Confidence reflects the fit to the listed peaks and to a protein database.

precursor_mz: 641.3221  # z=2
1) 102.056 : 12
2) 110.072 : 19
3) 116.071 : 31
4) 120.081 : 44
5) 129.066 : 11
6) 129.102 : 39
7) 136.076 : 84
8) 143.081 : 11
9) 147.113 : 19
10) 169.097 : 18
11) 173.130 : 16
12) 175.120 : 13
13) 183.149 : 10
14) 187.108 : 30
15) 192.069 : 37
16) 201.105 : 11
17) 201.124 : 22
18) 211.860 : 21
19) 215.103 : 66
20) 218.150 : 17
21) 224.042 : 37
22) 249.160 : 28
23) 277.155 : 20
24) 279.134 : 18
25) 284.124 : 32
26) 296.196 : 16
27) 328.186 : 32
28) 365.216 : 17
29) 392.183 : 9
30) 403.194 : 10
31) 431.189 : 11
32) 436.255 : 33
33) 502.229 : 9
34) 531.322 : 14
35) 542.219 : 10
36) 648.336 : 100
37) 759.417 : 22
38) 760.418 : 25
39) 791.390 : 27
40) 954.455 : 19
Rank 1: VDLYE[Methyl]PDAFAK
ID confidence: good, 90%
Modifications: methylation on E5; Formula: C60H88N12O19; Calculated monoisotopic mass: 1280.6289 Da; Precursor mass error: +0.6 ppm; Bond coverage: 8 of 10; Source protein: Surfactin synthase subunit 2 (srfAB, Q04747); Organism: Bacillus subtilis
Peaks accounted for:
- immonium F, 120.081
- y1-H2O, 129.102
- immonium Y, 136.076
- y1, 147.113
- a2, 187.108
- y2-NH3, 201.124
- b2, 215.103
- y2, 218.150
- LY-CO internal, 249.160
- LY internal, 277.155
- PDA internal, 284.124
- b3, 328.186
- y3, 365.216
- DLY internal, 392.183
- PDAF internal, 431.189
- y4, 436.255
- PDAFA internal, 502.229
- y6, 648.336
- y7, 791.390
- y8, 954.455

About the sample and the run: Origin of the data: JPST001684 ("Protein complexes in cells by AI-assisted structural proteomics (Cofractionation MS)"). Biological source: Bacillus subtilis subsp. subtilis str. 168. The proteins were cleaved with trypsin. Acquisition was done on Q Exactive.